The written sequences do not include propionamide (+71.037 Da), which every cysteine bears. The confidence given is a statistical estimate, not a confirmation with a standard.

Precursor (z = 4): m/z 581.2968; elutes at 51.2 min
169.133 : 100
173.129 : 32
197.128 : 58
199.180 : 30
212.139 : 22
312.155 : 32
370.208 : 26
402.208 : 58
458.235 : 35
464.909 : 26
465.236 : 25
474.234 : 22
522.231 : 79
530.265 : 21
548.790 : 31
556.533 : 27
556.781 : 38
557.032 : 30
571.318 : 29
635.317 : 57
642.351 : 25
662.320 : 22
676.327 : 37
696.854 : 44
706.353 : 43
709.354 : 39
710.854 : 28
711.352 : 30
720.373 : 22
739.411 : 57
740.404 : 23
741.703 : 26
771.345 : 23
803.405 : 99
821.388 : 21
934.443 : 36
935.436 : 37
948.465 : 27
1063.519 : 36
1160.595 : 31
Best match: VPVDWSHVNKPPYPALGGNM[+15.9949]K 0.99
PTMs: oxidation on M20
Chemical formula: C106H160N28O29S
Matched intensity: 64%
From protein: Plastin-1 (PLS1, A6H742)
Residues: 437-457
Precursor neutral mass: 2321.158 Da
Residues the ladder does not order: D4-H7, V8-P11, P12-Y13, G17-K21
Ions assigned: 169.133 a2, 197.128 b2, 312.155 int(PVD), 370.208 y8-64^2, 402.208 y8^2, 458.235 y5-64, 522.231 y5, 556.533 y20^4, 556.781 y20^4+i, 557.032 y20^4+2i, 571.318 y6-64, 635.317 y6, 642.351 y7-64, 676.327 y18^3, 706.353 y7, 709.354 y19^3, 739.411 y8-64, 741.703 y20^3, 803.405 y8, 821.388 b7, 1063.519 y10

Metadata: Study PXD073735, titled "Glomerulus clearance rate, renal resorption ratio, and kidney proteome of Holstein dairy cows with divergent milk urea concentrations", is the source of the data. Sample organism: Bos taurus. Recorded for this sample: strain: German Holstein; material: kidney cortex and medulla; medium: total mixed ration, 15% crude protein. For digestion, trypsin was used. The mass spectrometer used for acquisition was Q Exactive HF.